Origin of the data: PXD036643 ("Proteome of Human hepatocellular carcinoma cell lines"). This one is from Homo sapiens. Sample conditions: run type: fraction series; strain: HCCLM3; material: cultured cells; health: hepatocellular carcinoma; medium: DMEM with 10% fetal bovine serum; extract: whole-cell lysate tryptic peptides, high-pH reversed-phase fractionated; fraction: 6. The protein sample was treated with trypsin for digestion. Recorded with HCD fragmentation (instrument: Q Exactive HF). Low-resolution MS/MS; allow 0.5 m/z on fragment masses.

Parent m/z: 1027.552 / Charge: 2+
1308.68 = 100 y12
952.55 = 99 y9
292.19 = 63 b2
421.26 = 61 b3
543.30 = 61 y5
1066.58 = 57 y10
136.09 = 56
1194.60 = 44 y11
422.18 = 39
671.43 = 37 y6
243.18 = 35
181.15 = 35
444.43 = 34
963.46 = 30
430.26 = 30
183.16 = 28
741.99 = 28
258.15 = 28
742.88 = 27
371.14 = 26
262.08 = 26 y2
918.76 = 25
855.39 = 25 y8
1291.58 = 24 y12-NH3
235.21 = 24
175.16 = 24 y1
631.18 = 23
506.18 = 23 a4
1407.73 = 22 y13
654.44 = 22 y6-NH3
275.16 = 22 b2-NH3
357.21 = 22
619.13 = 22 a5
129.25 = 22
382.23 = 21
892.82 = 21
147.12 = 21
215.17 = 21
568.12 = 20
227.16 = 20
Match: YQELLVNQNPIAQPLASR (99%)
Formula: C91H148N26O28
Calculated mass: 2053.0956 Da
Backbone bonds with an ion: 12 of 17
Protein match: H/ACA ribonucleoprotein complex subunit 2 (NHP2, Q9NX24)
Species: Homo sapiens
Neutral mass: 2053.089 Da
Order not fixed by the main ion series: Y1-Q2, I11-A12, P14-A16